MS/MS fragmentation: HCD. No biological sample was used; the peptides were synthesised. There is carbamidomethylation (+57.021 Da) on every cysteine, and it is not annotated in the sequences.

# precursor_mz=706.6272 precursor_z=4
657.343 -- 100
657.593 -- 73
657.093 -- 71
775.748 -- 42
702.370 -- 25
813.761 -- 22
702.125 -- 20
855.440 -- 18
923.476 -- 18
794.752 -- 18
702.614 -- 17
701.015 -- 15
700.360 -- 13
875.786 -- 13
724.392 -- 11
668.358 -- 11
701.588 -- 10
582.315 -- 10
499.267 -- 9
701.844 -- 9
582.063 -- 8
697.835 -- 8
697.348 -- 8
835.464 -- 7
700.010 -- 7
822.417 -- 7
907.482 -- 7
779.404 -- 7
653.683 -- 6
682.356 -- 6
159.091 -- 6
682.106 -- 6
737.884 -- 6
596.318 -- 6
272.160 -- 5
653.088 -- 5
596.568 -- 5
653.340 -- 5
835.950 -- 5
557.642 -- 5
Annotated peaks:
668.358  y19^3
724.392  y21^3 +PA
775.748  y23^3 +PG
794.752  y24^3 +G
813.761  y25^3 +G
875.786  y26^3 +W
657.093  y26^4
499.267  b5
596.318  b6 +P
653.340  b7 +G
702.125  precursor-H2O^4
702.370  precursor-NH3^4
159.091  imm. W
657.343  y26^4 13C
657.593  y26^4 13C2
Assignment: VVWGGPGPAPPDAALCTSPRPRPAVAAR (90%)
Modified residues: only the fixed ones | Elemental formula: C125H199N39O34S | Theoretical neutral mass: 2822.4762 Da | Precursor mass error: +1.2 ppm